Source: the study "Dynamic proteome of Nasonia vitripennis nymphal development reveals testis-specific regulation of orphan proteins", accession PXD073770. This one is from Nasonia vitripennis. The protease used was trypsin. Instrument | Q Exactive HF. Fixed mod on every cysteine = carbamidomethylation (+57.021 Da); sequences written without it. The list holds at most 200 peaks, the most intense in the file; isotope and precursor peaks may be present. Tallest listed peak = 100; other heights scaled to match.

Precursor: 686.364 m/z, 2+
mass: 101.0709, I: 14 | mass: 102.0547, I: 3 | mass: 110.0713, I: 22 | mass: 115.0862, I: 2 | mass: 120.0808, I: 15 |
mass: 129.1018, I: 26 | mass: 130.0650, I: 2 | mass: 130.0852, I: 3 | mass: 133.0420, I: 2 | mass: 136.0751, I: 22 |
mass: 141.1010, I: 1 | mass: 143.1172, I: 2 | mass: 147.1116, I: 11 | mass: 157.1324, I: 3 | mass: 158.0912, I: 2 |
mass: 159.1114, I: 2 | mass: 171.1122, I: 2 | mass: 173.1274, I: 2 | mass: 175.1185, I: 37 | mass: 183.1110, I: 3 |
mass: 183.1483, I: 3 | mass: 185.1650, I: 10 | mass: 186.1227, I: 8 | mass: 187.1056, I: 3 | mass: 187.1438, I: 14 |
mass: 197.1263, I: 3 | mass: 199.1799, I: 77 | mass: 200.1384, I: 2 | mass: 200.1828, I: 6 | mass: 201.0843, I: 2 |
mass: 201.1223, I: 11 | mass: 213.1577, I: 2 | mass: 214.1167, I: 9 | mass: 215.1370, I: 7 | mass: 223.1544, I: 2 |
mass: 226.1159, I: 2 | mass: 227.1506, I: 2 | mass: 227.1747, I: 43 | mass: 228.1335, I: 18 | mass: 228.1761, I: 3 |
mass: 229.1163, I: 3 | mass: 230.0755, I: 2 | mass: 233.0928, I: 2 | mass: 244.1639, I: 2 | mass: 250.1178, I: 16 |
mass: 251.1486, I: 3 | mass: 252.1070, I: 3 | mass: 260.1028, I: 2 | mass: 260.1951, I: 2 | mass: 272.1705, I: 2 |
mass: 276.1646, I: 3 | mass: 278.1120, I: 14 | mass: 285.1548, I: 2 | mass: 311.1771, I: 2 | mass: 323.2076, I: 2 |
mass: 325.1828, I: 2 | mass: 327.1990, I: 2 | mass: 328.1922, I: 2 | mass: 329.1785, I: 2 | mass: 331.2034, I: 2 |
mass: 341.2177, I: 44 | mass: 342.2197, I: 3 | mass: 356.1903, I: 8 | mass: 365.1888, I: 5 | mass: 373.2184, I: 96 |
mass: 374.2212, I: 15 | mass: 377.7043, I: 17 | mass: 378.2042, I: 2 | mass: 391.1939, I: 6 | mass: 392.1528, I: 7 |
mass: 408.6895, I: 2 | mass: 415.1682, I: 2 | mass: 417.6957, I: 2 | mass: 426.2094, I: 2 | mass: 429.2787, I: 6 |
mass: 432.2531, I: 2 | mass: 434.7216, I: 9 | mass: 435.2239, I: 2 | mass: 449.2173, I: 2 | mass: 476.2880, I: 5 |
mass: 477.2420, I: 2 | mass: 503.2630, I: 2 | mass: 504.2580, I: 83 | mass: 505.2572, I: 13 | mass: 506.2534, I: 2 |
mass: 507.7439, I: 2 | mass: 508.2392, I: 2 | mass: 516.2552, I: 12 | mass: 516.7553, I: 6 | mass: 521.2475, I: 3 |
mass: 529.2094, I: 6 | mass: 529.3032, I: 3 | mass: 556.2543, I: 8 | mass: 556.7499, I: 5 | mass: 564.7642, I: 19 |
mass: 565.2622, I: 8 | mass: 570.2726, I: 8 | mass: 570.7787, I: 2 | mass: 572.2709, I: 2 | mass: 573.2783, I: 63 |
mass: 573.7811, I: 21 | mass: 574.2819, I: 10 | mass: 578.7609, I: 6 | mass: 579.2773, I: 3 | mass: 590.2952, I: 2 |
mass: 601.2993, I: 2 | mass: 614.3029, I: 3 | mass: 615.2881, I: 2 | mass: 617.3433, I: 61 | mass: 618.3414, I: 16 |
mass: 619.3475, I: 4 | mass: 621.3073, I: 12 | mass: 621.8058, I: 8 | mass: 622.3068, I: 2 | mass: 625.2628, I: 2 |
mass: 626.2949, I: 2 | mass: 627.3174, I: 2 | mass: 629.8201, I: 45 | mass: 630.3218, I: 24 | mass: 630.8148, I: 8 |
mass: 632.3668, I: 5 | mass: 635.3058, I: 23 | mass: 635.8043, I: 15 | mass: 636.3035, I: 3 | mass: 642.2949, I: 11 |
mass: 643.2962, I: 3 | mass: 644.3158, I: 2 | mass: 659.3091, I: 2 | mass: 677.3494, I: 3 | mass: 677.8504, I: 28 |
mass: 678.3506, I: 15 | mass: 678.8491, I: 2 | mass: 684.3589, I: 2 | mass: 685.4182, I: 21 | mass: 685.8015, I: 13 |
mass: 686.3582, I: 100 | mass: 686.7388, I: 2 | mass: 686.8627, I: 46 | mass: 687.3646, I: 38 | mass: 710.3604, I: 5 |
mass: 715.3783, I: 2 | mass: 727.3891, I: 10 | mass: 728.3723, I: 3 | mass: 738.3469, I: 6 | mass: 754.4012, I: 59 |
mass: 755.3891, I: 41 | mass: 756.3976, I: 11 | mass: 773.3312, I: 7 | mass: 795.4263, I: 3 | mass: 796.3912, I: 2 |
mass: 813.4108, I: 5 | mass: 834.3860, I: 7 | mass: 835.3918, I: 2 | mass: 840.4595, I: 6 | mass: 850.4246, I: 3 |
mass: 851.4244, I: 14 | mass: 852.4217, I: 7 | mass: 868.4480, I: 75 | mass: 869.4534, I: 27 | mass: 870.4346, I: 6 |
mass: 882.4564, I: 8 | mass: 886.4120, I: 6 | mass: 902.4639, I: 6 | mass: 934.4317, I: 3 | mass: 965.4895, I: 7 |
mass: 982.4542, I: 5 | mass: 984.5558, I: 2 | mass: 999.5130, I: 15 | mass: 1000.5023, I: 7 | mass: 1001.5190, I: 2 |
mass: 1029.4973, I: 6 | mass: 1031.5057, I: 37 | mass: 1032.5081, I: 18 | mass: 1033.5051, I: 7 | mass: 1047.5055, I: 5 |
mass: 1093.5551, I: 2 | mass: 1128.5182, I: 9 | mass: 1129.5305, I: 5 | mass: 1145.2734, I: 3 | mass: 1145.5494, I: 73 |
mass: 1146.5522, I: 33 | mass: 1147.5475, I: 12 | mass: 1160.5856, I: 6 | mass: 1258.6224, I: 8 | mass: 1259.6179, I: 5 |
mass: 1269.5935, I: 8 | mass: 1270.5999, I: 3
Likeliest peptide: ILNYNHLMPTR 99%
Elemental formula: C61H98N18O16S
Monoisotopic mass: 1370.7129 Da
Bond coverage: 10 of 10
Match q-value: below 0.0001
Source protein: 60S ribosomal protein L27 (100114558, A0A7M7G4V9)
Protein positions: 74-84
Organism: Nasonia vitripennis
Observed mass: 1370.713 Da
Stretches of unproven order: none
Marked peaks: 175.12 y1+ | 276.16 y2+ | 373.22 y3+ | 504.26 y4+ | 617.34 y5+ | 754.40 y6+ | 377.70 y6++ | 868.45 y7+ | 434.72 y7++ | 1031.51 y8+ | 516.26 y8++ | 1145.55 y9+ | 573.28 y9++ | 1258.62 y10+ | 629.82 y10++ | 227.17 b2+ | 341.22 b3+ | 755.39 b6+ | 999.51 b8+ | 158.09 y1-NH3+ | 356.19 y3-NH3+ | 426.21 y7-NH3++ | 507.74 y8-NH3++ | 1128.52 y9-NH3+ | 564.76 y9-NH3++ | 621.31 y10-NH3++ | 323.21 b3-H2O+ | 601.30 b5-NH3+ | 590.30 b10-H2O++ | 199.18 a2+ | 727.39 a6+ | 677.85 precursor-NH3++ | 686.36 precursor++ | 200.14 int(LN-CO) | 223.15 int(HL-CO) | 228.13 int(LN) | 250.12 int(NY-CO) | 251.15 int(HL) | 252.11 int(NH) | 278.11 int(NY) | 391.19 int(LNY) | 392.15 int(NYN) | 415.17 int(YNH) | 110.07 Imm-H | 136.08 Imm-Y | 200.18 a2+ M+1 | 228.18 b2+ M+1 | 342.22 b3+ M+1 | 374.22 y3+ M+1 | 378.20 y6++ M+1 | 435.22 y7++ M+1 | 505.26 y4+ M+1 | 516.76 y8++ M+1 | 565.26 y9-NH3++ M+1 | 573.78 y9++ M+1 | 574.28 y9++ M+2 | 618.34 y5+ M+1 | 619.35 y5+ M+2 | 621.81 y10-NH3++ M+1 | 622.31 y10-NH3++ M+2 | 630.32 y10++ M+1 | 678.35 precursor-NH3++ M+1 | 678.85 precursor-NH3++ M+2 | 686.86 precursor++ M+1 | 687.36 precursor++ M+2 | 756.40 b6+ M+1 | 869.45 y7+ M+1 | 1032.51 y8+ M+1 | 1033.51 y8+ M+2 | 1129.53 y9-NH3+ M+1 | 1146.55 y9+ M+1 | 1147.55 y9+ M+2 | 1259.62 y10+ M+1